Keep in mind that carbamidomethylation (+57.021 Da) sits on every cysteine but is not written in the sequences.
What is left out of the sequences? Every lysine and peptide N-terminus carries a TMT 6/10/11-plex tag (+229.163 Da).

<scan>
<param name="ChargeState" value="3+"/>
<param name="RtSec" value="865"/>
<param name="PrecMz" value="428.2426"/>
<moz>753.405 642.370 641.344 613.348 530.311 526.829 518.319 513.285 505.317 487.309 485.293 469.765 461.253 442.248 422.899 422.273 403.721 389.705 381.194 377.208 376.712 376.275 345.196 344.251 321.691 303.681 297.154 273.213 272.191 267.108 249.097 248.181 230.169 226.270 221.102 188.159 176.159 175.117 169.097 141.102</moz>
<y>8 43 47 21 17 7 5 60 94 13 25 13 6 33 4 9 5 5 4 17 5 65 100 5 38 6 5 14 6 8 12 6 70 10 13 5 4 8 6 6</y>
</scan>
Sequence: DPAQHEK, 0.99
Formula: C50[13C]8H93N13[15N]2O17
Error: -1.8 ppm
Matched intensity: 85%
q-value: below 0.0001
Observed mass: 1281.706 Da
Residues whose order the peaks leave open: none
Fragment assignments: y1 = 376.275, y2 = 505.317, y3 = 642.370, y3(2+) = 321.691, y6(2+) = 469.765, b1 = 345.196, b2 = 442.248, b3 = 513.285, b4 = 641.344, b5(2+) = 389.705, y2-H2O = 487.309, y4-NH3 = 753.405, y4-H2O(2+) = 376.712, y4-NH3(2+) = 377.208, y6-NH3(2+) = 461.253, b5-NH3(2+) = 381.194, a3 = 485.293, a4 = 613.348, int(PA-CO) = 141.102, int(PA) = 169.097, int(HE-H2O) = 249.097, int(HE) = 267.108, int(PAQ) = 297.154, cleaved tag = 230.169

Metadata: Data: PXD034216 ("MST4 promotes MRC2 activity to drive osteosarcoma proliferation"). Sample: Homo sapiens. Experimental condition: strain: SaOS-2; material: osteosarcoma cells; tmt mix: MST4 overexpression and empty vector control, three replicates each. Cleavage enzyme: trypsin. Instrument and fragmentation method: Orbitrap Fusion, HCD.